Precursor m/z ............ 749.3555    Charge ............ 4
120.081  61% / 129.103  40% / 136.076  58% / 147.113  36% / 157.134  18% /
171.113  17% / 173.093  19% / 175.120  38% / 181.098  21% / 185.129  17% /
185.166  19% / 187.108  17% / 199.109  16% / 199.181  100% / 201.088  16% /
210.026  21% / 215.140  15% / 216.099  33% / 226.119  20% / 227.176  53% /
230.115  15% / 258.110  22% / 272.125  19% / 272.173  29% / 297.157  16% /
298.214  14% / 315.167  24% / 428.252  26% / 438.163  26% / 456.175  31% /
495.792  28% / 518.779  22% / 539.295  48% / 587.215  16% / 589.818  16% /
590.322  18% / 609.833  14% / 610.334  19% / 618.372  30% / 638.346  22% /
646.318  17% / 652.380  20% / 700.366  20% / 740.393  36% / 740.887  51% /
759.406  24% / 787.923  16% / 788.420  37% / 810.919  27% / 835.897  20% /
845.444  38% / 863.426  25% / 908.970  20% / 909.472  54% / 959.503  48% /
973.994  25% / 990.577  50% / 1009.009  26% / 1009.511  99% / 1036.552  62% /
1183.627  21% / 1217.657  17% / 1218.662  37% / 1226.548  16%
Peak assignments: 147.113: y1 +K | 539.295: y5 | 652.380: y6 +L | 990.577: y9 +PQL | 495.792: y9^2+ | 810.919: y15^2+ | 959.503: y18^2+ +PTV | 201.088: b2 +EA | 258.110: b3 +G | 129.103: y1-H2O | 456.175: b5-H2O | 587.215: b6-H2O | 173.093: a2 | 230.115: a3
Leading candidate: EAGTDMQESQPTVGLDDETPQLLGPTHK [90%]
Mods: none
Elemental formula: C125H200N34O49S
Error: +0.2 ppm
Intensity explained: 22%
Source protein: Transcription termination factor 1 (TTF1, Q15361)
Protein positions: 245-272
Protein's organism: Homo sapiens
Order not shown by the fragments: E1-A2, T4-Q10, P11-V13, G14-T19, P20-L22, G24-H27

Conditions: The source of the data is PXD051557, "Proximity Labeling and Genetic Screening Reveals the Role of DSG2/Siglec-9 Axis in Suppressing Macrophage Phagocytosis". organism=Homo sapiens. The sample: strain: A375 melanoma cell line; material: cells; extract: streptavidin enrichment of biotinylated proteins. The protease here was trypsin. Which instrument and fragmentation? Q Exactive and HCD.